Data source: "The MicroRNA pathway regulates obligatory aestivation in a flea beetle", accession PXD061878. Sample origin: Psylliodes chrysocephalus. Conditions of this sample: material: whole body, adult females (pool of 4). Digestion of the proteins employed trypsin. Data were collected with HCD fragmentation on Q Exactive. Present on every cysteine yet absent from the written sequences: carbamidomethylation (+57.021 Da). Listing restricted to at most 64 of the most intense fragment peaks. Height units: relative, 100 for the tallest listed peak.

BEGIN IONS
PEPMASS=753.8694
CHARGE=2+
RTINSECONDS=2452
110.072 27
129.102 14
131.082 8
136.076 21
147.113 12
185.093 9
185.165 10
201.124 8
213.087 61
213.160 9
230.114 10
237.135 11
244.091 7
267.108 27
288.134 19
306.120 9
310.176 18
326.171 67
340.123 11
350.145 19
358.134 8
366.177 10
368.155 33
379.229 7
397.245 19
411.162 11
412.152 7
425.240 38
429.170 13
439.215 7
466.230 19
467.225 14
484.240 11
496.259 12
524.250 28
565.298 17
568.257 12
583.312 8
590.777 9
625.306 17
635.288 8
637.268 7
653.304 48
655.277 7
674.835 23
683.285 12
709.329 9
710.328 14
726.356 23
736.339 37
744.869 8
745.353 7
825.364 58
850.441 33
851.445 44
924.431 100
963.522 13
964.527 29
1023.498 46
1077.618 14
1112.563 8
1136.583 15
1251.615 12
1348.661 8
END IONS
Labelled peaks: 147.113 is y1 +K; 310.176 is y2 +Y; 439.215 is y3 +E; 568.257 is y4 +E; 683.285 is y5 +D; 825.364 is y7 +AA; 924.431 is y8 +V; 1023.498 is y9 +V; 1136.583 is y10 +L; 1251.615 is y11 +D; 1348.661 is y12 +P; 674.835 is y12++; 484.240 is b5; 583.312 is b6 +V; 129.102 is y1-H2O; 466.230 is b5-H2O; 565.298 is b6-H2O; 131.082 is a2; 744.869 is p-H2O++; 745.353 is p-NH3++; 326.171 is internal PDL; 425.240 is internal PDLV; 136.076 is immonium Y
Proposed peptide: GTPDLVVAADEEYK
Match probability: 99%
Modified residues: none
Formula: C66H103N15O25
Calculated mass: 1505.7250 Da
Precursor error: -0.5 ppm
Intensity explained: 43%
From protein: acetyl-CoA C-acetyltransferase (PSYICH_LOCUS9328, A0A9P0CYT3)
Position in protein: 227-240
Protein's organism: Psylliodes chrysocephalus